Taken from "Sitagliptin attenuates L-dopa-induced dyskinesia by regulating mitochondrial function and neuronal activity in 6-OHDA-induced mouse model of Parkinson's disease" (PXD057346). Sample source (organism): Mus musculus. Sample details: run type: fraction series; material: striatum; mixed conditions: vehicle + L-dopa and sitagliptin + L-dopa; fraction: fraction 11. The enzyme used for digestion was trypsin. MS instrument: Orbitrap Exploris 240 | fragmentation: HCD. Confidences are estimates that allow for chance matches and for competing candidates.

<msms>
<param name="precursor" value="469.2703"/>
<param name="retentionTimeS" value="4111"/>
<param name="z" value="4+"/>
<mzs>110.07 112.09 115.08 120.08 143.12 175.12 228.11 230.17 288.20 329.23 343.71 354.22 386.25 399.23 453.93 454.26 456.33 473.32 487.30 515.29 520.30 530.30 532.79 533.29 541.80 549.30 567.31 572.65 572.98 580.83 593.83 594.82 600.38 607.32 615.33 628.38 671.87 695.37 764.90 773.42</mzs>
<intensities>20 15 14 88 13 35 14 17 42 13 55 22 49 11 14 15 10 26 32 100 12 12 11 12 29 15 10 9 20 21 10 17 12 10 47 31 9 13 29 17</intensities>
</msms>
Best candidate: (+229.16)-VGELFQRELRELR
Estimated confidence: 0.99
Modified residues: a TMT 6/10/11-plex tag on the N-terminus; Theoretical neutral mass: 1873.0737 Da; Bond coverage: 8 of 12; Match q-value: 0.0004; Source protein: Alpha-internexin (Ina, P46660)
Explained peaks:
* 112.09 = Imm-R-NH3
* 120.08 = Imm-F
* 175.12 = y1
* 230.17 = tag ion
* 288.20 = y2
* 329.23 = b1
* 343.71 = y5^2
* 386.25 = b2
* 399.23 = y3-H2O
* 453.93 = y10^3
* 454.26 = y10^3 13C
* 487.30 = a3
* 515.29 = b3
* 530.30 = b7^2
* 541.80 = y8-NH3^2
* 594.82 = b8^2
* 600.38 = a4
* 615.33 = y9-NH3^2
* 628.38 = b4
* 671.87 = y10-NH3^2
* 764.90 = y12-NH3^2
* 773.42 = y12^2